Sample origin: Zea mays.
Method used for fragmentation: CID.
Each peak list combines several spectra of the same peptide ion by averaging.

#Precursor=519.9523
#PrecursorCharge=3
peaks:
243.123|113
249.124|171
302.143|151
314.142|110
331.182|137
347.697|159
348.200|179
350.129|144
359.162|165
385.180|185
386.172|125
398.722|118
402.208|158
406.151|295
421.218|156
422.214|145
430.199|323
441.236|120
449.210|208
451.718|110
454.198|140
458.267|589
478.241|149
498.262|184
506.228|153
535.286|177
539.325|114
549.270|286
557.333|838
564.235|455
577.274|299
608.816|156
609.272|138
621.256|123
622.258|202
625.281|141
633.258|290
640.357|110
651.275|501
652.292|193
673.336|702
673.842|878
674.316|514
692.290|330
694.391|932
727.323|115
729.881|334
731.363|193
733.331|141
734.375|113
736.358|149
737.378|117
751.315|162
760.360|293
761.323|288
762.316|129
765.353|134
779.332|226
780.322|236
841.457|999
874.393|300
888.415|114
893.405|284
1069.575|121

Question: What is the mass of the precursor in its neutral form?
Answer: By the relation M = (m/z − 1.00728) × 3, M is 1556.835 Da.

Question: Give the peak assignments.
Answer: 458.267 y4, 557.333 y5 +V, 694.391 y6 +H, 347.697 y6++, 841.457 y7 +F, 1069.575 y9 +EV, 535.286 y9++, 608.816 y10++ +F, 673.336 y11++ +E, 729.881 y12++ +L, 441.236 y4-NH3, 539.325 y5-H2O, 406.151 int(EFE), 421.218 int(HVSP), 673.842 y11++ M+1

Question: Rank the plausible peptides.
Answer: VLEFEVFHVSPVR, probability 0.99

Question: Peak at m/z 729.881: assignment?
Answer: m/z 729.881 corresponds to y12++, i.e. the last 12 residues (LEFEVFHVSPVR), charge 2+.